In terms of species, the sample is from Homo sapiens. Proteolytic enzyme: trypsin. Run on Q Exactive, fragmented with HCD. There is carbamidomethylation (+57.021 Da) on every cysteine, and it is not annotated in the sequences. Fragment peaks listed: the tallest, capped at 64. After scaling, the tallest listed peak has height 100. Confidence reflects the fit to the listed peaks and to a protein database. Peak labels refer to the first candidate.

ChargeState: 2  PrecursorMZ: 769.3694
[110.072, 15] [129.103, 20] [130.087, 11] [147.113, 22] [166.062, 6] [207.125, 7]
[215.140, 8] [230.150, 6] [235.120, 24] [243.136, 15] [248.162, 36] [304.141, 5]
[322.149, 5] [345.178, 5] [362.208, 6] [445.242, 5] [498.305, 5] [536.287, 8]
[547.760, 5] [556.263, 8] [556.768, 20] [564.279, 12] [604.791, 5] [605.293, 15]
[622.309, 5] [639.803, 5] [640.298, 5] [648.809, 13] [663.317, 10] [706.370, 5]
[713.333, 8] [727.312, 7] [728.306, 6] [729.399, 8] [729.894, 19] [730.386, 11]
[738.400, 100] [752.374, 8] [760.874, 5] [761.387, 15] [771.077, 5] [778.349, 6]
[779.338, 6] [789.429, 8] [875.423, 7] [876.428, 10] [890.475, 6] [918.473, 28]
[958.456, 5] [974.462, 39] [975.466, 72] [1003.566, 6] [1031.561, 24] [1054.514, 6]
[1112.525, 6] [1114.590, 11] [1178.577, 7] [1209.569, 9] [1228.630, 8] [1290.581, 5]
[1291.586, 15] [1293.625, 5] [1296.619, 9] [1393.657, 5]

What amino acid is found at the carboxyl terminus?
K, that is, lysine.

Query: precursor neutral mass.
1536.724 Da, calculated as (m/z − 1.00728) × 2.

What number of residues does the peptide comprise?
13 residues.

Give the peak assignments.
110.072 is imm H, 129.103 is y1-18, 130.087 is y1-17, 147.113 is y1, 215.140 is a2, 230.150 is y2-18, 243.136 is b2, 248.162 is y2, 345.178 is y3-18, 536.287 is a5, 556.263 is y9(2+), 564.279 is b5, 604.791 is y10(2+), 663.317 is y5, 727.312 is PVDWND internal, 875.423 is b8, 974.462 is y8, 1290.581 is b11

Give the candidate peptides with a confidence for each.
IESPHPVDWNDTK [almost certain]

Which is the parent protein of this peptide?
ATP-dependent DNA/RNA helicase DHX36 (DHX36, Q9H2U1), residues 961 to 973.

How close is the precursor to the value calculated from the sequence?
The calculated value is m/z 769.3677, and the resulting error is +2.2 ppm.

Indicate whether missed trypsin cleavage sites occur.
No site was missed.